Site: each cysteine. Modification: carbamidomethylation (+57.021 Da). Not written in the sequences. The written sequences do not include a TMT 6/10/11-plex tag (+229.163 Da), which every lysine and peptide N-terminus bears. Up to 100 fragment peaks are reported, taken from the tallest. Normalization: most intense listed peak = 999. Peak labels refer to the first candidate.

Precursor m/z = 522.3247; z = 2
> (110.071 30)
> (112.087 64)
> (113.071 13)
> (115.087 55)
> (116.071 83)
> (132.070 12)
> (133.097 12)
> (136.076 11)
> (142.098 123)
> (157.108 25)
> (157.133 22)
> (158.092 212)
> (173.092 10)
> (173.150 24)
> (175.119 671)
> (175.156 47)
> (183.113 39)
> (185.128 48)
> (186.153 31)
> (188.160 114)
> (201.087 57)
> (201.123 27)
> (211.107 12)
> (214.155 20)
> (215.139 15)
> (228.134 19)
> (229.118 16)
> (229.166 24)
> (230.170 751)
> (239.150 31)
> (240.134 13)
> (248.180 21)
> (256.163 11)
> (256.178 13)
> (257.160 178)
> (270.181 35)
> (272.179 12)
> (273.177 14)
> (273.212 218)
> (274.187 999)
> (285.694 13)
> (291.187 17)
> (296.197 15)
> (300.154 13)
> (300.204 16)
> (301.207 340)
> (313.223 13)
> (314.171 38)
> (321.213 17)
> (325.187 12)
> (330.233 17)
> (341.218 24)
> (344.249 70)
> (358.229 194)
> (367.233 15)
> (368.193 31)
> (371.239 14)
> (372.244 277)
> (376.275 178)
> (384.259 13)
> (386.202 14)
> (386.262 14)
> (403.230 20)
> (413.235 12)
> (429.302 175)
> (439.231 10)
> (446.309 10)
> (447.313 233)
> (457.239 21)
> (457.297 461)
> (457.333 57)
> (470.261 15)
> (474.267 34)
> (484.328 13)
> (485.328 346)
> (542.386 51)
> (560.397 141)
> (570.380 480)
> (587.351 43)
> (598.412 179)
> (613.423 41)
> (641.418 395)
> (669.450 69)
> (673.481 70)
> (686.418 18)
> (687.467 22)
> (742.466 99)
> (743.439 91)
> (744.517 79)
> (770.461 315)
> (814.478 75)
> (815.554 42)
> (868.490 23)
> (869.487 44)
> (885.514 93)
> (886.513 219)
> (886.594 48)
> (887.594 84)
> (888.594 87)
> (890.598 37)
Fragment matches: 274.187 -> y2, 230.170 -> whole tag, 175.119 -> y1, 570.380 -> b4, 457.297 -> b3, 641.418 -> b5, 301.207 -> b1, 770.461 -> b6, 273.212 -> a1, 158.092 -> y1-NH3, 358.229 -> b2, 257.160 -> y2-NH3, 429.302 -> a3, 742.466 -> a6, 743.439 -> y7, 112.087 -> immonium R-NH3, 201.087 -> AE internal, 542.386 -> a4, 185.128 -> LA internal, 587.351 -> y5, 613.423 -> a5, 314.171 -> LAE internal, 270.181 -> GVL internal, 474.267 -> y4, 201.123 -> EV-CO internal, 157.108 -> y1-H2O, 341.218 -> GVLA internal, 157.133 -> LA-CO internal, 457.239 -> y4-NH3, 403.230 -> y3, 686.418 -> y6, 330.233 -> a2, 229.118 -> EV internal, 386.202 -> y3-NH3, 256.178 -> y2-H2O, 300.154 -> AEV internal, 211.107 -> EV-H2O internal, 173.092 -> AE-CO internal
Best hit: AGVLAEVR, 99%
Theoretical neutral mass: 1042.6338 Da
Matched intensity: 64%
Measured neutral mass: 1042.635 Da

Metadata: The proteins underwent trypsin digestion.